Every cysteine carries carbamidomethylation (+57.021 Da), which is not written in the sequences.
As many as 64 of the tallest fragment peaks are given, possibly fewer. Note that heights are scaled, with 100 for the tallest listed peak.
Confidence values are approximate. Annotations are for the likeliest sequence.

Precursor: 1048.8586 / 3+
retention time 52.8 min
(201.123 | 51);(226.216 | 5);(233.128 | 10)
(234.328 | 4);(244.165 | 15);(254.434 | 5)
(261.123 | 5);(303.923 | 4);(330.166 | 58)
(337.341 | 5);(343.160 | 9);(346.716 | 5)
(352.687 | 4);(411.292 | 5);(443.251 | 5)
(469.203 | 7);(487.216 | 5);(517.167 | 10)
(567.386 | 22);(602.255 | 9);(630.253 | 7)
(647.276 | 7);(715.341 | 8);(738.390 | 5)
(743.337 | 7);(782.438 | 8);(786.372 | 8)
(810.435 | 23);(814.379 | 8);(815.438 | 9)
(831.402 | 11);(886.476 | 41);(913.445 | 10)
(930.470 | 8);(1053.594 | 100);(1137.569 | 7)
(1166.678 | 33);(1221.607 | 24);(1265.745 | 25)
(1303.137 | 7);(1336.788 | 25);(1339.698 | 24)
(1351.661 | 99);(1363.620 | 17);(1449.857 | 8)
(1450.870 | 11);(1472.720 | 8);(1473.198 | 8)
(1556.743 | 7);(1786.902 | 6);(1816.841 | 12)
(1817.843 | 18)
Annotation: y7 = 815.438, y8 = 886.476, y13 = 1339.698, y20++ = 1137.569, y22++ = 1221.607, y23++ = 1303.137, y24++ = 1351.661, y26++ = 1472.720, b2 = 201.123, b3 = 330.166, b4 = 443.251
Call: SIEIPYPAVFWACRDPAVADAPLGPFER (90%)
Modifications: only the fixed ones | Theoretical neutral mass: 3143.5539 Da | Precursor mass error: +0.0 ppm | Bond coverage: 9 of 27 | Source protein: Protein PBN1 (CTHT_0022750, G0S4G7) | Species: Chaetomium thermophilum | Measured neutral mass: 3143.554 Da | Residues whose order the peaks leave open: S1-I2, P7-A8, V9-D15, P16-D20, P22-R28

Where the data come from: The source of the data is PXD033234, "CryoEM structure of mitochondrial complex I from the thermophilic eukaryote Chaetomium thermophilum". This sample is of Thermochaetoides thermophila origin. Recorded for this sample: material: purified mitochondrial complex I. enzyme=trypsin. MS/MS on Orbitrap Fusion Lumos, fragmentation by HCD.